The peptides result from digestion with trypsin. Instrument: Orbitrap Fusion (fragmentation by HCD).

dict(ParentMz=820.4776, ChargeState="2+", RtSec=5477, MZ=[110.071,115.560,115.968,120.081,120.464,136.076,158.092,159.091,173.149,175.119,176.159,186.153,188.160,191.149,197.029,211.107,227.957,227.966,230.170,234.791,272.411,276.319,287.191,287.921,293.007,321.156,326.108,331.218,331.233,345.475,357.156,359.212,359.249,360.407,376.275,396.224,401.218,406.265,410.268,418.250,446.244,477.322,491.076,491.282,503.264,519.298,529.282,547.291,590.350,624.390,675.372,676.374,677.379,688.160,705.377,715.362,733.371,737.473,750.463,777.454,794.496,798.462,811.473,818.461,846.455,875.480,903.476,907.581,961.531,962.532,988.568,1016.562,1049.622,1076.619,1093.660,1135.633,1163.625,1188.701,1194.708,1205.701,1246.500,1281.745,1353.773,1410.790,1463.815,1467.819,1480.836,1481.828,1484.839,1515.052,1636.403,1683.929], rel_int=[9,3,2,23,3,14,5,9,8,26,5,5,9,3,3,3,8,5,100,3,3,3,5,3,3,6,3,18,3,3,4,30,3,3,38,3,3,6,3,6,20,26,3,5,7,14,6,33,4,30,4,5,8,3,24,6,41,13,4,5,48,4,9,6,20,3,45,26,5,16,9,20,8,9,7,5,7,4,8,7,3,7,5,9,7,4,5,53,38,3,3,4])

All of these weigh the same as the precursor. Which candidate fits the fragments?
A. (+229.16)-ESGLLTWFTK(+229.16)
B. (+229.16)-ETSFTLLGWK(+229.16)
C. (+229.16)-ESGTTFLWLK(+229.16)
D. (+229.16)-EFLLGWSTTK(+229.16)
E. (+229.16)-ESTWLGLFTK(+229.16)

Best fit: E

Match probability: 99%
Fragment matches:
y1: 376.275
y2: 477.322
y3: 624.390
y4: 737.473
y5: 794.496
y6: 907.581
y7: 1093.660
y8: 1194.708
y9: 1281.745
b1: 359.212
b2: 446.244
b3: 547.291
b4: 733.371
b5: 846.455
b6: 903.476
b7: 1016.562
b8: 1163.625
y1-NH3: 359.249
b3-H2O: 529.282
b4-H2O: 715.362
a1: 331.218
a2: 418.250
a3: 519.298
a4: 705.377
a5: 818.461
a6: 875.480
a7: 988.568
a8: 1135.633
precursor-H2O²⁺: 811.473
int(TWL): 401.218
immonium F: 120.081
immonium W: 159.091
tag ion: 230.170